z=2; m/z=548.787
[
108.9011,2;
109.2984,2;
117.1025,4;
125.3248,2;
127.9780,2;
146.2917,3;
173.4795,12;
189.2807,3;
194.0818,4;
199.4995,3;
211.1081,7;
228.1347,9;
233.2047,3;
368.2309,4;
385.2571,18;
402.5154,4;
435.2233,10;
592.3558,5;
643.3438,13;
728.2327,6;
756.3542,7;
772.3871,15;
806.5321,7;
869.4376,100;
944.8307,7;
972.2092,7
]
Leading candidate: VQPEEEPRL (firm, 99%)
Modified residues: none
Molecular formula: C47H77N13O17
Calculated mass: 1095.5560 Da
Share of listed intensity explained: 68%
Bonds covered: 4 of 8
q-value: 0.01
From protein: Splicing factor, arginine/serine-rich 19 (SCAF1, Q9H7N4)
Taxon: Homo sapiens
Measured neutral mass: 1095.559 Da
Assignments: 211.1081 (b2-NH3), 228.1347 (b2), 368.2309 (y3-NH3), 385.2571 (y3), 435.2233 (y7²⁺), 643.3438 (y5), 772.3871 (y6), 869.4376 (y7)

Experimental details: The sample was obtained from Homo sapiens. Experimental condition: run type: fraction series; strain: SK-N-MC expressing HLA-A*02:01; material: cells; health: Ewing sarcoma; treatment: untreated; extract: HLA class I peptides (bb7.2 immunoprecipitation); fraction: 3. Keep in mind that nobody digested this sample with a protease before measuring it. Instrument used: Orbitrap Fusion.